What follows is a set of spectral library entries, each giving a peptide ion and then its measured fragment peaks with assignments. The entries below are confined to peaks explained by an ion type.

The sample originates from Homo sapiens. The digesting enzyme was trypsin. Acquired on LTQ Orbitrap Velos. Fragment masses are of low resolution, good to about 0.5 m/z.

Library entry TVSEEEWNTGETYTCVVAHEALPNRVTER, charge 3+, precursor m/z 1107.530
592.81 9 y10++
657.28 9 b6-H2O
696.81 11 y12++
843.32 13 b7-H2O
844.26 8 b7-H2O iso1
847.85 7 y15++
861.26 9 b7
897.93 8 y16++
979.94 12 y17++
1012.08 12 y26+++
1030.43 23 y18++
1041.01 100 y27+++
1076.35 16 b9
1094.51 14 y19++
1123.46 70 y20++
1173.75 83 y21++
1230.54 74 y22++
1324.08 90 y23++
1388.63 47 y24++
1453.10 26 y25++
1561.15 38 y27++
Certainty: fairly high

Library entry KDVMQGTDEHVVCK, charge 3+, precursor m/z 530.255
226.04 3 b2-H2O
250.04 8 y2
349.17 18 y3
357.82 35 y6++
415.12 4 y7++
448.21 9 y4
465.74 4 y8++
474.16 5 b4
571.33 13 b10++
585.28 10 y5
586.34 4 y5 iso1
602.31 3 b5
620.94 17 b11++
623.94 16 y11++
670.27 12 b12++
673.27 21 y12++
721.76 27 b13++ or y13-H2O++
730.80 100 y13++
829.36 9 y7
830.33 4 y7 iso1
857.39 4 b8-H2O
875.37 14 b8
876.34 7 b8 iso1
987.38 6 y9
988.34 3 y9 iso1
Certainty: high